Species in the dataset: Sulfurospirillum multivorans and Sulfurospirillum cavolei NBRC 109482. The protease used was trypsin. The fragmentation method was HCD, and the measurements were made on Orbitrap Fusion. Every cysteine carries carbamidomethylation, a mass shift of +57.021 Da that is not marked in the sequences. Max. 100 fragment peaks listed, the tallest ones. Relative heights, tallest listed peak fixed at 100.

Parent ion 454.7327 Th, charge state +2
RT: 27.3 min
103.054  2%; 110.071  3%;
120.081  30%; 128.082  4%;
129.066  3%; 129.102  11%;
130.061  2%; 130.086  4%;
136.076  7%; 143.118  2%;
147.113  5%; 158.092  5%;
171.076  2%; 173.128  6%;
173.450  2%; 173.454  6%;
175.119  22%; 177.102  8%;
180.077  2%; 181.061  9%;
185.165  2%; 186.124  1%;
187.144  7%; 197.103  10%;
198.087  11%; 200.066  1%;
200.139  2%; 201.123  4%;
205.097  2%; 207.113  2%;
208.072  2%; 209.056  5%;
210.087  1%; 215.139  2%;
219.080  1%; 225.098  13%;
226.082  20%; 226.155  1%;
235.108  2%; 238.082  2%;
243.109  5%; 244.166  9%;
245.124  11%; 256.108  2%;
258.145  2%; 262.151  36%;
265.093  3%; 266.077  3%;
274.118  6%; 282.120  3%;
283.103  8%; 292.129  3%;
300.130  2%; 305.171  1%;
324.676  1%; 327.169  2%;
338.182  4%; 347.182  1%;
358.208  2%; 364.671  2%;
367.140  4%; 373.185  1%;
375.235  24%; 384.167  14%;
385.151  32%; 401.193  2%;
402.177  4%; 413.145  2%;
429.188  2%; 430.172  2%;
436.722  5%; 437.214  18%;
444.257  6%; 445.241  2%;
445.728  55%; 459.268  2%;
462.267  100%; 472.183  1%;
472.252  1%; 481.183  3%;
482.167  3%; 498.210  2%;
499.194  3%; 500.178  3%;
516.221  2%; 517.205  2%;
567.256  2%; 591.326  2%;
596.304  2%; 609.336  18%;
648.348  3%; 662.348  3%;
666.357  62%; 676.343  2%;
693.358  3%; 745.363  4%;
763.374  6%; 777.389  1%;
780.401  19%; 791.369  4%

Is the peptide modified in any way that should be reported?
Negative.

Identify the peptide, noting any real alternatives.
QNGFSISR - 99%

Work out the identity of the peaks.
ion	m/z
y_4	462.27
y_6	666.36
precursor-H2O++	445.73
y_2	262.15
imm(F)	120.08
y_3	375.24
y_1	175.12
b_2-NH3	226.08
y_7	780.40
y_5	609.34
b_2-H2O	225.10
y_2-NH3	245.12
internal GF-CO	177.10
b_3-NH3	283.10
y_7-NH3	763.37
y_4-H2O	444.26
internal SI-CO	173.13
internal GFS-H2O	274.12
y_1-NH3	158.09
b_2	243.11
internal SI	201.12
b_3-H2O	282.12
internal GFS	292.13
y_6-H2O	648.35
y_4-NH3	445.24
y_5-H2O	591.33
internal GF	205.10
internal FS-CO	207.11
internal FS	235.11
b_4-H2O	429.19
b_5-NH3	517.21
y_3-NH3	358.21
b_3	300.13
b_5-H2O	516.22
b_4-NH3	430.17
y_6-H2O++	324.68
y_5++	305.17

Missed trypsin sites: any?
Missed cleavages: none.

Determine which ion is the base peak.
m/z 462.267 is labelled y_4, which refers to the last 4 residues (SISR), charge 1+.

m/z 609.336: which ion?
It is y_5 at m/z 609.336: the last 5 residues (FSISR), charge 1+.

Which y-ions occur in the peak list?
y1, y2, y3, y4, y5, y6 and y7.